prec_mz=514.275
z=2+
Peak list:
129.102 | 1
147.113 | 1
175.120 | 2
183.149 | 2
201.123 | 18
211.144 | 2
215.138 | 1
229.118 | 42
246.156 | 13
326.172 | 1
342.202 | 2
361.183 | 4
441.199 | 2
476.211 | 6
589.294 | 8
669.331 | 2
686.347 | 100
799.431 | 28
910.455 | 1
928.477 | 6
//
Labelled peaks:
175.120: y(1)
246.156: y(2)
361.183: y(3)
476.211: y(4)
589.294: y(5)
686.347: y(6)
799.431: y(7)
928.477: y(8)
229.118: b(2)
342.202: b(3)
910.455: y(8)-H2O
201.123: a(2)
183.149: internal-LP-CO
211.144: internal-LP
326.172: internal-PLD
441.199: internal-PLDD
Putative peptide: VELPLDDAR
ID confidence: good
Also possible: VELPIDDAR (speculative)
Mods: none
Backbone bonds with an ion: 8 of 8
Neutral mass: 1026.535 Da
Stretches of unproven order: none

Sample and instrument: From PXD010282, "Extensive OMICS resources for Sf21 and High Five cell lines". Species in the dataset: Spodoptera frugiperda and Trichoplusia ni. Sample conditions: strain: High Five; material: cells; extract: tryptic peptides, high pH reversed-phase prefractionated; method: MaxQuant Andromeda peak list, HCD FTMS. The protease used was trypsin. Where isotope peaks gave a fragment's charge, it was converted to its singly charged m/z.